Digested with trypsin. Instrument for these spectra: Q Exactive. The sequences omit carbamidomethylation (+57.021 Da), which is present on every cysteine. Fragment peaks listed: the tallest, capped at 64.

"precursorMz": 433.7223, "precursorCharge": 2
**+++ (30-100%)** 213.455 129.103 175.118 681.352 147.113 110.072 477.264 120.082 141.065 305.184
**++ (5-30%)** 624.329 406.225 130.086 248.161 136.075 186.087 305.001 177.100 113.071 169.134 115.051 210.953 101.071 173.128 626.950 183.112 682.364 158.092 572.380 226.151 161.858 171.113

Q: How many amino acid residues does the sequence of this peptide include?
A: Its length is 10 residues.

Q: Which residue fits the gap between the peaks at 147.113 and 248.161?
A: The spacing of 101.048 matches threonine (T), whose residue mass is 101.048.

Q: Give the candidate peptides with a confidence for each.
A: GGAGFATGTK 99%

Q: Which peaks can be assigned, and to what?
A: b_2 at 115.051, imm(F) at 120.082, y_1-H2O at 129.103, y_1-NH3 at 130.086, y_1 at 147.113, a_3 at 158.092, b_3 at 186.087, y_2 at 248.161, y_3 at 305.184, y_4 at 406.225, y_5 at 477.264, y_6 at 624.329, y_7 at 681.352

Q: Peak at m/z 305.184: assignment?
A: What appears at m/z 305.184 is y_3, namely the last 3 residues (GTK), charge 1+.